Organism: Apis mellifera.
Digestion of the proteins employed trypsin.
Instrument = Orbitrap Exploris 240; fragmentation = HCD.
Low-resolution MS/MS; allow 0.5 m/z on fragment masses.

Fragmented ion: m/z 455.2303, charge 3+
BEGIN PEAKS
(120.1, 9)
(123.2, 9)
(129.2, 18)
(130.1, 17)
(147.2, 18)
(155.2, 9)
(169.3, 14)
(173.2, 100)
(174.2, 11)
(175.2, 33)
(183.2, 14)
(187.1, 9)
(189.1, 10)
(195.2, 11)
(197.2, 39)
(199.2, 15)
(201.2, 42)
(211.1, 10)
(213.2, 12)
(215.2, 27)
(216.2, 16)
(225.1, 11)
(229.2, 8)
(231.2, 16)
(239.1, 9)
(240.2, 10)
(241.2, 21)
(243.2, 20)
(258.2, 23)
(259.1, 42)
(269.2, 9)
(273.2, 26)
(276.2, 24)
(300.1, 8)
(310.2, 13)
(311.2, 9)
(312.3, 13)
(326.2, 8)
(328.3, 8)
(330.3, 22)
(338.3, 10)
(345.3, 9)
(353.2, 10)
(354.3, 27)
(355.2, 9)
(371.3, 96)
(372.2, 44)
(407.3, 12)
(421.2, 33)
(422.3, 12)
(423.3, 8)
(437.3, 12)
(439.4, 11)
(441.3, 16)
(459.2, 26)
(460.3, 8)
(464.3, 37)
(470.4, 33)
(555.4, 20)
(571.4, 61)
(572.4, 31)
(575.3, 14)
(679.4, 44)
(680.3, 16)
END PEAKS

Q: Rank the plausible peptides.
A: SIEELISQGMEK
Match confidence: 0.99

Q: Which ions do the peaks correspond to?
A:
173.2	a2
679.4	y6
201.2	b2
464.3	y4
470.4	b9-H2O²⁺
459.2	b4
276.2	y2
258.2	y2-H2O
330.3	b3
147.2	y1
129.2	y1-H2O
441.3	b4-H2O
680.3	y6 isotope
575.3	y5-NH3
407.3	y3
460.3	b4 isotope